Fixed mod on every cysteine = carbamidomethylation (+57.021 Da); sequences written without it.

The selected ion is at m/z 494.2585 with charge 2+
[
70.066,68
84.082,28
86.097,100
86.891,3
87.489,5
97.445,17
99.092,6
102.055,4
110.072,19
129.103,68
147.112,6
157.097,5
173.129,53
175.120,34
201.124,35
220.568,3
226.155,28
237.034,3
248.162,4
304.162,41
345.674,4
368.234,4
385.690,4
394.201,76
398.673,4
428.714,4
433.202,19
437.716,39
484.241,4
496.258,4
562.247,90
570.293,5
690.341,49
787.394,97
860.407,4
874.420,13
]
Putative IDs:
* ISPKEEER (prob. 99%)
Modifications: none; Formula: C41H70N12O16; Precursor error: -0.8 ppm; Matched intensity: 83%; Cleavages seen: 7 of 7; Protein match: Protein phosphatase 1 regulatory subunit 12A (Ppp1r12a, Q9DBR7); Location: 421-428; Taxon: Mus musculus; Neutral mass: 986.502 Da
Interpreted peaks: imm. P = 70.066, imm. K-NH3 = 84.082, imm. L/I = 86.097, imm. E = 102.055, a2 = 173.129, y1 = 175.120, b2 = 201.124, int PK = 226.155, y2 = 304.162, y5²⁺ = 345.674, y6-NH3²⁺ = 385.690, y6²⁺ = 394.201, y7-H2O²⁺ = 428.714, y3 = 433.202, y7²⁺ = 437.716, int PKEE = 484.241, y4 = 562.247, y5 = 690.341, y6 = 787.394, y7 = 874.420

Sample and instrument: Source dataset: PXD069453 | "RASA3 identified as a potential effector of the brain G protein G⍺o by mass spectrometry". Sampled organism(s): Mus musculus. Experimental condition: material: whole brain lysate immunoprecipitate; treatment: control IgG IP; extract: gel plug in-gel tryptic digest. Digestion protease: trypsin. Fragment spectra were generated by HCD and measured on Q Exactive Plus.